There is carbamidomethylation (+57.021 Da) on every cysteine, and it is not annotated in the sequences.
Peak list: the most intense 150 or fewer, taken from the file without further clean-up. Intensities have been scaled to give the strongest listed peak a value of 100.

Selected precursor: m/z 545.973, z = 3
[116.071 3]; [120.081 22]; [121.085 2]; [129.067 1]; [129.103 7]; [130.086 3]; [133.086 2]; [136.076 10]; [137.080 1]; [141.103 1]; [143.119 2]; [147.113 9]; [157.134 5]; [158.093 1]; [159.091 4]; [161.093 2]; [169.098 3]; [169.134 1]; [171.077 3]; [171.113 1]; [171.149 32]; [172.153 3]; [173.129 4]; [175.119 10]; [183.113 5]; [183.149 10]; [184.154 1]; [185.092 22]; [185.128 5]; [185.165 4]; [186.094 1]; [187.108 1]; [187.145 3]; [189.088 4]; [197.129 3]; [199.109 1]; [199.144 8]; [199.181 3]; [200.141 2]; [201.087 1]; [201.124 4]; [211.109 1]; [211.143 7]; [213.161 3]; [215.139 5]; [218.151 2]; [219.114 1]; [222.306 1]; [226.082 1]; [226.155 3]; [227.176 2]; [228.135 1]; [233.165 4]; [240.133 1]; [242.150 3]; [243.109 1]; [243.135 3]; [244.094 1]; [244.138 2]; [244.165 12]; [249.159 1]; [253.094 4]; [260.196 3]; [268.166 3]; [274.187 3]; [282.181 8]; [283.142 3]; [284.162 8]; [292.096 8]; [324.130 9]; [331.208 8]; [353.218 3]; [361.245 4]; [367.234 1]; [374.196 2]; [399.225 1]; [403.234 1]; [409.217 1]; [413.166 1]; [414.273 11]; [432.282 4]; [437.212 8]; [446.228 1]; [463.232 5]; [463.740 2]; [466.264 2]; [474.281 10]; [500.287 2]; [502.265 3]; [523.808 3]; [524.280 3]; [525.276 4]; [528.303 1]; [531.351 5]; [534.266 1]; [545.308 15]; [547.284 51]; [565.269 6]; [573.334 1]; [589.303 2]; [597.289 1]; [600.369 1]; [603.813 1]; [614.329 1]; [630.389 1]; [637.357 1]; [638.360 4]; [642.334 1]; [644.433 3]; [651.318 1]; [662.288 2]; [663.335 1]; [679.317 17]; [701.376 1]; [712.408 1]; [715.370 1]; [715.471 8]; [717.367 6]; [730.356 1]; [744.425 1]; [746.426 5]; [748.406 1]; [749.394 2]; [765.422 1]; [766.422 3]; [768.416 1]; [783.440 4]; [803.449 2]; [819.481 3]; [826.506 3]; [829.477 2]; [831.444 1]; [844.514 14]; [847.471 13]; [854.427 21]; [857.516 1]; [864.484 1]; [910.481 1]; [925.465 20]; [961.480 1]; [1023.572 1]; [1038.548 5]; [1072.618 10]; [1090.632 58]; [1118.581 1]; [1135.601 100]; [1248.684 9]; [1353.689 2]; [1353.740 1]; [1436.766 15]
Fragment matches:
* 147.113 = y1
* 260.196 = y2
* 361.245 = y3
* 432.282 = y4
* 531.351 = y5
* 644.433 = y6
* 715.471 = y7
* 844.514 = y8
* 253.094 = b2
* 324.130 = b3
* 437.212 = b4
* 219.114 = b4++
* 565.269 = b5
* 283.142 = b5++
* 679.317 = b6
* 129.103 = y1-H2O
* 130.086 = y1-NH3
* 414.273 = y4-H2O
* 826.506 = y8-H2O
* 662.288 = b6-NH3
* 409.217 = a4
* 651.318 = a6
Candidate: DHAIQNIEALVATLK (near certain)
Modifications: none | Bonds covered: 13 of 14 | Species: Sordaria macrospora

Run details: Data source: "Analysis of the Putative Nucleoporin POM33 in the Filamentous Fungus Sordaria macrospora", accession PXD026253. Species of origin: Sordaria macrospora. Conditions of this sample: material: mycelium; medium: biomalt maize medium (BMM), liquid; time: 3 days growth; extract: anti-TagRFP-T pulldown, in-gel tryptic digest. Proteins were cut into peptides with trypsin. Mass spectrometer used: Q Exactive HF. Note that fragments of known charge are reported as if singly charged.